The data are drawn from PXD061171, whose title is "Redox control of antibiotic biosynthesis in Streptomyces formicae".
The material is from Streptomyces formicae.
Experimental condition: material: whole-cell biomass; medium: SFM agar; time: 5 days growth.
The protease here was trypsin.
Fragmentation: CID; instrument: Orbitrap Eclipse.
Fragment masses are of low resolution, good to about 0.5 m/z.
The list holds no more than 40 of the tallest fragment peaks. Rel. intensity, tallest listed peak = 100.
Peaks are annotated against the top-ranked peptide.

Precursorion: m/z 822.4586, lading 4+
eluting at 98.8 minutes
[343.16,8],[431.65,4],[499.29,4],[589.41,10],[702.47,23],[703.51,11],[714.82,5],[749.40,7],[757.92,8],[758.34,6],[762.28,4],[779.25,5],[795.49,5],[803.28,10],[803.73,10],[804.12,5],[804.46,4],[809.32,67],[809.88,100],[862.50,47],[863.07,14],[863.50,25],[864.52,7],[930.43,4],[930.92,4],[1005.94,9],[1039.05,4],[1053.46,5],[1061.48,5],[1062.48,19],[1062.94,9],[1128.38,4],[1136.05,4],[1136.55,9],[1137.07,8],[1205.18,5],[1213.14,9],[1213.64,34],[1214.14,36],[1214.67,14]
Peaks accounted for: y4-NH3 499.29, b3 589.41, b4 702.47, b4 13C 703.51, y17 3+ 757.92, y19-H2O 3+ 803.28, y19 3+ 809.32, b5 862.50, y17 2+ 1136.55, y19 2+ 1213.64
Top hit: [+304.2071]-VNALC[+57.0215]PGPVNTPLLQELFAK[+304.2071]DPER
Probability correct: 90%
Elemental formula: C135[13C]14H242N34[15N]4O42S | Theoretical neutral mass: 3285.8041 Da | Error: +0.4 ppm